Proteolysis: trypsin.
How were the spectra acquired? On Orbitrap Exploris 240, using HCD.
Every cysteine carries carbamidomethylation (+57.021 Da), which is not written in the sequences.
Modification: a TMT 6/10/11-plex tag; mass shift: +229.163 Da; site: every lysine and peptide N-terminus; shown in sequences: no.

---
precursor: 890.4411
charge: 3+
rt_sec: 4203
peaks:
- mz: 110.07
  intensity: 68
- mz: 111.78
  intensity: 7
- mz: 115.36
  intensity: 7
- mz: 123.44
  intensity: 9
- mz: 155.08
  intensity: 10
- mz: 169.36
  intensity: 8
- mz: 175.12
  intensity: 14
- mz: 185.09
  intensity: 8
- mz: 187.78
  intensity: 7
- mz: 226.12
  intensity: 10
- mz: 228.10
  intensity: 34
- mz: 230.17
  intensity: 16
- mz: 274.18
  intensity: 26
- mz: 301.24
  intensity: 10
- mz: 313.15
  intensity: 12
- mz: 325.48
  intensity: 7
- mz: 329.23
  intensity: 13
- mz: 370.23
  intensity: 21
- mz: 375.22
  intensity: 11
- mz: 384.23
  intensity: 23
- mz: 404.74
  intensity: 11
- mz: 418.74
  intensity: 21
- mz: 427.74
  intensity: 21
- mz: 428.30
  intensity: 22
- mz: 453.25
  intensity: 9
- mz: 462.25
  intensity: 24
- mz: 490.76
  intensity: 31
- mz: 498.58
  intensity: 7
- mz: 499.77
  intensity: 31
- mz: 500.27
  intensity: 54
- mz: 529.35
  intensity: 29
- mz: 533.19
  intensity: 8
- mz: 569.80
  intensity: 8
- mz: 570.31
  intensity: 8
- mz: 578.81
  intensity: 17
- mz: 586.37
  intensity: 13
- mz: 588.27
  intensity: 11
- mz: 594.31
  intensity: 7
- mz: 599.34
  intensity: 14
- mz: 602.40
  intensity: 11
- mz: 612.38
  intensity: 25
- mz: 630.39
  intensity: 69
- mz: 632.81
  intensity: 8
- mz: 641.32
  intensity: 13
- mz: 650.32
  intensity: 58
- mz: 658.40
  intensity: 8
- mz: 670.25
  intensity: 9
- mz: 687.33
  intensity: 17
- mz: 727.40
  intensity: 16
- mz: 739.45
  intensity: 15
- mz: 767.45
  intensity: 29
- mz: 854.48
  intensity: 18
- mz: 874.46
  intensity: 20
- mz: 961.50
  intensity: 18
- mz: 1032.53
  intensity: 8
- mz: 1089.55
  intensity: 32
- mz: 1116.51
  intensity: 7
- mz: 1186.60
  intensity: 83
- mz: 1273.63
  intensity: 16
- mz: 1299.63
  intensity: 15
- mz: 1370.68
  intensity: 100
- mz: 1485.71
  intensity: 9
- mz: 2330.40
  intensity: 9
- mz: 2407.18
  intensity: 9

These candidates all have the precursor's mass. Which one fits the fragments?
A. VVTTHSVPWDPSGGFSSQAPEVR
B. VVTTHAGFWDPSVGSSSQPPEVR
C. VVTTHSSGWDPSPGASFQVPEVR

C

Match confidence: 0.99
Explained peaks: 110.07: immonium H, 155.08: PG internal, 175.12: y1, 185.09: PS internal, 226.12: PGA internal, 230.17: tag ion, 274.18: y2, 301.24: a1, 313.15: SPGA internal, 329.23: b1, 375.22: b5-H2O++, 384.23: b5++, 418.74: b6-H2O++, 427.74: b6++, 428.30: b2, 462.25: b7-H2O++, 490.76: b8-H2O++, 499.77: b8++, 500.27: y4, 529.35: b3, 588.27: PGASFQ internal, 599.34: y5, 602.40: a4, 612.38: b4-H2O, 630.39: b4, 641.32: b10-H2O++, 650.32: b10++, 727.40: y6, 739.45: a5, 767.45: b5, 854.48: b6, 874.46: y7, 961.50: y8, 1032.53: y9, 1089.55: y10, 1186.60: y11, 1273.63: y12, 1299.63: b10, 1370.68: y13, 1485.71: y14